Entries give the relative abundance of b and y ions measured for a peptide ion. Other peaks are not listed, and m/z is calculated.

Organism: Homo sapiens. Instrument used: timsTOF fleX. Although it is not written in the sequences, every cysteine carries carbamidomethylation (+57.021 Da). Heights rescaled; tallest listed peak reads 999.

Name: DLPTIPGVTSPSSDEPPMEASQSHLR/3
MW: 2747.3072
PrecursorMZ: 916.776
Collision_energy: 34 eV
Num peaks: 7
978.442 880 y18++
1027.976 473 y19++
1056.487 434 y20++
1058.505 342 y9+
1105.013 973 y21++
1161.555 999 y22++
1252.642 513 b13+

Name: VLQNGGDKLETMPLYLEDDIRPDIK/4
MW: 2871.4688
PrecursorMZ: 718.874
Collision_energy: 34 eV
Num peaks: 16
684.331 999 b7+
688.856 118 y11++
793.925 419 y13++
859.445 655 y14++
909.969 311 y15++
925.510 301 b9+
971.516 161 y8+
974.490 150 y16++
1009.001 537 b18++
1031.032 569 y17++
1095.080 301 y18++
1100.558 451 y9+
1201.107 354 b21++
1213.642 301 y10+
1249.633 526 b22++
1363.689 548 b24++

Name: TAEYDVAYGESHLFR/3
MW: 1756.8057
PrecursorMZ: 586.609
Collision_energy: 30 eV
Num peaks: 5
788.405 351 y6+
828.886 337 y14++
845.426 496 y7+
1008.490 999 y8+
1079.527 265 y9+

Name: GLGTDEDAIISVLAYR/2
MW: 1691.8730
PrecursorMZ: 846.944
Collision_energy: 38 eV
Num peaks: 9
821.488 169 y7+
872.400 907 b9+
934.572 661 y8+
985.484 400 b10+
1005.609 999 y9+
1072.516 215 b11+
1120.636 738 y10+
1171.584 215 b12+
1249.679 184 y11+

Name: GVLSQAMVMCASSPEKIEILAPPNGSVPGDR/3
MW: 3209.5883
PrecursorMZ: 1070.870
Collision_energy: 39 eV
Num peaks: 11
786.418 152 b8+
898.438 124 y9+
945.010 277 y18++
959.957 333 b18++
995.490 999 y10+
1016.499 186 b19++
1066.528 62 y11+
1067.561 158 y21++
1073.041 390 b20++
1077.489 282 b10+
1108.560 254 b21++